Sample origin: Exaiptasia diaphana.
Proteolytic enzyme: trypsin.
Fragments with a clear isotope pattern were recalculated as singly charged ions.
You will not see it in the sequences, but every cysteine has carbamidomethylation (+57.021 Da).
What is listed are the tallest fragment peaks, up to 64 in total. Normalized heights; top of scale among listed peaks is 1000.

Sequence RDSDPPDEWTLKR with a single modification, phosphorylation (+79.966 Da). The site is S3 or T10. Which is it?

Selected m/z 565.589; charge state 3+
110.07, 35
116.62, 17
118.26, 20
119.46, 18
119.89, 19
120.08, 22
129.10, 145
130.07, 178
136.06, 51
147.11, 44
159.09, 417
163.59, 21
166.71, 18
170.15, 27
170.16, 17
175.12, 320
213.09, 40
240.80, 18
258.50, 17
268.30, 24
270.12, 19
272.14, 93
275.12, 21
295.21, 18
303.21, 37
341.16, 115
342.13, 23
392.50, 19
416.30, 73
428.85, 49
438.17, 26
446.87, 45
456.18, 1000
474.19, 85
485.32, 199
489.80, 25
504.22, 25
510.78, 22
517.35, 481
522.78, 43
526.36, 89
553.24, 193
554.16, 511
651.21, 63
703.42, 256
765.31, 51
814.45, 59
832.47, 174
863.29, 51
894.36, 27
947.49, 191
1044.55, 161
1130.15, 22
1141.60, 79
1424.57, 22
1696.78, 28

The site turns out to be S3: RDS(+79.97)DPPDEWTLKR. The observation of y(4) at 517.35, b(4) at 554.16 and y(5) at 703.42 is consistent with S3 and inconsistent with T10.

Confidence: very strong
Peak annotations: 175.12 y(1), 303.21 y(2), 416.30 y(3), 517.35 y(4), 703.42 y(5), 832.47 y(6), 947.49 y(7), 1044.55 y(8), 522.78 y(8)++, 1141.60 y(9), 272.14 b(2), 554.16 b(4), 651.21 b(5), 863.29 b(7), 814.45 y(6)-H2O, 341.16 b(3)-H3PO4, 456.18 b(4)-H3PO4, 553.24 b(5)-H3PO4, 765.31 b(7)-H3PO4, 894.36 b(8)-H3PO4, 213.09 internal-DP, 342.13 internal-PDE, 159.09 W immonium